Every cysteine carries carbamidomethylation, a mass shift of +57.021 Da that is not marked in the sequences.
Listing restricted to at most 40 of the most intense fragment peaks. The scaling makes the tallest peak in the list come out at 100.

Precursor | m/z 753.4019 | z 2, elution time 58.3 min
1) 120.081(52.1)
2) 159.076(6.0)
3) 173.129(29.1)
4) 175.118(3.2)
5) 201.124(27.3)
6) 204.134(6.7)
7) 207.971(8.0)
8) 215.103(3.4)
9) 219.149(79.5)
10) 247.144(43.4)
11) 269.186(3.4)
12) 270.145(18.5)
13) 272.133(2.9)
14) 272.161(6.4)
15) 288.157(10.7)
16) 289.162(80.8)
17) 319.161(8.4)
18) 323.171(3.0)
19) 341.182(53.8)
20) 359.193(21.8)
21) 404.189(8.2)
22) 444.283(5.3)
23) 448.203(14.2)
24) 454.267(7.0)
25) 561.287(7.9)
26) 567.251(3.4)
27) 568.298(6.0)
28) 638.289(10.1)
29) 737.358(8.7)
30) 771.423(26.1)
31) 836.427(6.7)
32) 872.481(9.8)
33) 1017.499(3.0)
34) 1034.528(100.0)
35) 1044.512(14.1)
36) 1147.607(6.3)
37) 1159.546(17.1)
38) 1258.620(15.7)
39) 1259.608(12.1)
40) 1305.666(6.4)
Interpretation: SISALPTVVAYN(deam)NR - near certain, 99%
Molecular formula: C66H108N18O22; Explained intensity: 55%; Cleavages seen: 11 of 13; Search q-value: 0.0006; Protein match: Sperm-associated antigen 1 (SPAG1, Q07617); Protein positions: 235-248; Organism: Homo sapiens; Neutral mass: 1504.789 Da; Order not fixed by the main ion series: S1-I2, P6-T7
Interpreted peaks: 1034.528 y9, 289.162 y2, 341.182 b4-H2O, 173.129 a2, 201.124 b2, 359.193 b4, 270.145 b3-H2O, 288.157 b3, 638.289 y5, 737.358 y6, 404.189 y3, 454.267 b5-H2O, 836.427 y7, 272.161 ISA internal, 1147.607 y10, 159.076 SA internal, 567.251 y4, 175.118 y1, 1017.499 y9-NH3, 272.133 y2-NH3

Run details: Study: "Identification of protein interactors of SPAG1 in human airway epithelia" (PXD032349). This sample is of Homo sapiens origin. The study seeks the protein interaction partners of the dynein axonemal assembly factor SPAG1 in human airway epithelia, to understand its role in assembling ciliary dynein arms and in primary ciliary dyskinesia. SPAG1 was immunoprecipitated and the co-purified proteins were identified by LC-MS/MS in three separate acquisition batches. The peptides result from digestion with trypsin. Precursors were fragmented using HCD; instrument: Q Exactive HF.